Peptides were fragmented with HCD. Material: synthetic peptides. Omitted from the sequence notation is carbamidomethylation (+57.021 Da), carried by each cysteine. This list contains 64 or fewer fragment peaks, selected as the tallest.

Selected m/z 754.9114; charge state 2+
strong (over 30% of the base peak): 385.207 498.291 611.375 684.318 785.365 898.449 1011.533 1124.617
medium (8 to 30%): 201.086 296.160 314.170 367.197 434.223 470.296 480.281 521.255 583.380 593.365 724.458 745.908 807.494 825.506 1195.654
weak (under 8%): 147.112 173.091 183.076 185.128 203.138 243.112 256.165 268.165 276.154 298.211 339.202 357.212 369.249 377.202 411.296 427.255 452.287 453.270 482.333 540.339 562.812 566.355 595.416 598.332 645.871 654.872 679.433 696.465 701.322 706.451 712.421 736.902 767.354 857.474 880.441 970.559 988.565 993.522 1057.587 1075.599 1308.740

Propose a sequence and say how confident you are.
EALALLLTYSGTEK (confident)

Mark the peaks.
y1+ = 147.112, y2+ = 276.154, y3+ = 377.202, y4+ = 434.223, y5+ = 521.255, y6+ = 684.318, y7+ = 785.365, y8+ = 898.449, y9+ = 1011.533, y10+ = 1124.617, y10++ = 562.812, y11+ = 1195.654, y11++ = 598.332, y12+ = 1308.740, y12++ = 654.872, b2+ = 201.086, b3+ = 314.170, b4+ = 385.207, b5+ = 498.291, b6+ = 611.375, b7+ = 724.458, b8+ = 825.506, b9+ = 988.565, b10+ = 1075.599, y7-H2O+ = 767.354, y8-H2O+ = 880.441, y9-H2O+ = 993.522, y12-H2O++ = 645.871, b2-H2O+ = 183.076, b3-H2O+ = 296.160, b4-H2O+ = 367.197, b5-H2O+ = 480.281, b6-H2O+ = 593.365, b7-H2O+ = 706.451, b8-H2O+ = 807.494, b9-H2O+ = 970.559, b10-H2O+ = 1057.587, a2+ = 173.091, a4+ = 357.212, a5+ = 470.296, a6+ = 583.380, a7+ = 696.465, p-H2O++ = 745.908, AL internal = 185.128, ALA internal = 256.165, LAL internal = 298.211, ALAL internal = 369.249, LALL internal = 411.296